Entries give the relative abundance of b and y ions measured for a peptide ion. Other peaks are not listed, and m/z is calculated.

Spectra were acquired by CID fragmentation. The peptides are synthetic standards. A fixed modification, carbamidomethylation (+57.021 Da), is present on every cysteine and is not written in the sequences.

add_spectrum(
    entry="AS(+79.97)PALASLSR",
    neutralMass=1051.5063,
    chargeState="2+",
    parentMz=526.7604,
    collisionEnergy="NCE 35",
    peak_list=[(175.119, 140, "y1+"), (239.043, 350, "b2+"), (262.151, 140, "y2+"), (336.096, 10, "b3+"), (375.235, 120, "y3+"), (407.133, 160, "b4+"), (407.743, 759, "y8++"), (462.267, 629, "y4+"), (491.242, 50, "y9++"), (533.304, 999, "y5+"), (591.254, 70, "b6+"), (646.388, 280, "y6+"), (678.286, 10, "b7+"), (717.425, 70, "y7+"), (791.370, 20, "b8+"), (814.478, 420, "y8+"), (878.402, 20, "b9+")]
)

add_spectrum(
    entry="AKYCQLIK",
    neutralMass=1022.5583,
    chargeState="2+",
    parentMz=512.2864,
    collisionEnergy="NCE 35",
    peak_list=[(147.113, 20, "y1+"), (200.139, 150, "b2+"), (260.197, 40, "y2+"), (363.203, 70, "b3+"), (373.281, 30, "y3+"), (382.692, 10, "b6++"), (412.720, 10, "y6++"), (476.768, 170, "y7++"), (501.340, 40, "y4+"), (651.292, 10, "b5+"), (661.370, 220, "y5+"), (764.376, 90, "b6+"), (824.433, 999, "y6+"), (877.460, 240, "b7+")]
)

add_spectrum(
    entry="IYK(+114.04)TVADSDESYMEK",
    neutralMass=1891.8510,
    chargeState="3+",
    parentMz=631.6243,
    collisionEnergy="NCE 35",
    peak_list=[(260.150, 20, "b3++"), (276.155, 100, "y2+"), (277.155, 310, "b2+"), (285.633, 20, "y4++"), (310.674, 20, "b4++"), (329.149, 30, "y5++"), (360.208, 90, "b5++"), (393.671, 20, "y6++"), (395.727, 150, "b6++"), (407.196, 180, "y3+"), (451.184, 100, "y7++"), (453.240, 190, "b7++"), (494.700, 140, "y8++"), (496.756, 210, "b8++"), (519.293, 330, "b3+"), (552.214, 250, "y9++"), (554.269, 360, "b9++"), (570.259, 310, "y4+"), (587.732, 260, "y10++"), (618.791, 180, "b10++"), (620.340, 120, "b4+"), (637.266, 20, "y11++"), (657.291, 539, "y5+"), (662.307, 120, "b11++"), (687.790, 120, "y12++"), (719.409, 300, "b5+"), (743.838, 90, "b12++"), (786.334, 440, "y6+"), (790.446, 340, "b6+"), (809.359, 999, "b13++"), (873.880, 120, "b14++"), (890.391, 240, "y14++"), (901.361, 340, "y7+"), (905.473, 160, "b7+"), (988.393, 200, "y8+"), (992.505, 40, "b8+"), (1103.420, 160, "y9+"), (1107.532, 20, "b9+"), (1174.457, 60, "y10+")]
)

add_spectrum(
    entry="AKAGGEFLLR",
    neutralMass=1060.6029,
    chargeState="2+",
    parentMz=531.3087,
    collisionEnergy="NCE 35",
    peak_list=[(175.119, 50, "y1+"), (200.139, 170, "b2+"), (271.176, 70, "b3+"), (288.203, 40, "y2+"), (328.198, 20, "b4+"), (385.219, 20, "b5+"), (401.287, 40, "y3+"), (495.790, 240, "y9++"), (514.262, 170, "b6+"), (548.355, 80, "y4+"), (661.330, 20, "b7+"), (677.398, 40, "y5+"), (734.420, 90, "y6+"), (774.414, 20, "b8+"), (791.441, 340, "y7+"), (862.478, 999, "y8+"), (887.499, 50, "b9+")]
)

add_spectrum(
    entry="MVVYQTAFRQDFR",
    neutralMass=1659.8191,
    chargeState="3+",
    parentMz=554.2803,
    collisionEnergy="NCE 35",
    peak_list=[(231.116, 70, "b2+"), (322.187, 60, "y2+"), (330.185, 20, "b3+"), (520.767, 10, "y8++"), (584.797, 40, "y9++"), (666.328, 110, "y10++"), (670.327, 50, "b11++"), (715.862, 999, "y11++"), (765.397, 110, "y12++")]
)

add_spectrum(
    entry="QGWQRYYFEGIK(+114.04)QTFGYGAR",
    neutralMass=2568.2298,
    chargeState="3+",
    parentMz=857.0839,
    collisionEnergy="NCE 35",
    peak_list=[(262.135, 10, "y5++"), (303.178, 140, "y3+"), (335.669, 30, "y6++"), (372.167, 150, "b3+"), (386.193, 20, "y7++"), (410.198, 80, "b6++"), (450.222, 60, "y8++"), (466.241, 130, "y4+"), (500.225, 90, "b4+"), (523.262, 360, "y5+"), (565.264, 50, "b8++"), (571.291, 559, "y9++"), (627.833, 150, "y10++"), (629.786, 110, "b9++"), (656.326, 440, "b5+"), (658.296, 130, "b10++"), (670.331, 529, "y6+"), (714.838, 390, "b11++"), (720.865, 170, "y12++"), (771.378, 839, "y7+"), (794.399, 220, "y13++"), (819.390, 949, "b6+"), (835.907, 629, "b12++"), (875.931, 50, "y14++"), (899.437, 999, "y8+"), (950.460, 130, "b14++"), (957.463, 170, "y15++"), (982.453, 280, "b7+"), (1023.995, 160, "b15++"), (1035.513, 140, "y16++"), (1052.505, 140, "b16++"), (1099.542, 100, "y17++"), (1129.521, 270, "b8+"), (1134.037, 120, "b17++"), (1141.575, 460, "y9+"), (1162.548, 160, "b18++"), (1192.582, 140, "y18++"), (1198.066, 110, "b19++"), (1254.659, 80, "y10+"), (1258.564, 210, "b9+"), (1311.680, 120, "y11+"), (1315.585, 100, "b10+"), (1428.670, 240, "b11+"), (1440.723, 50, "y12+")]
)

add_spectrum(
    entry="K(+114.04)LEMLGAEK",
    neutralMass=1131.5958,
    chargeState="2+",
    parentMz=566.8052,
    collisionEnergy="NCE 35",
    peak_list=[(276.155, 50, "y2+"), (347.193, 40, "y3+"), (356.229, 290, "b2+"), (404.214, 310, "y4+"), (485.272, 220, "b3+"), (517.298, 170, "y5+"), (616.312, 80, "b4+"), (648.339, 310, "y6+"), (729.396, 180, "b5+"), (777.381, 999, "y7+"), (786.418, 30, "b6+"), (857.455, 80, "b7+"), (890.465, 150, "y8+"), (986.498, 120, "b8+")]
)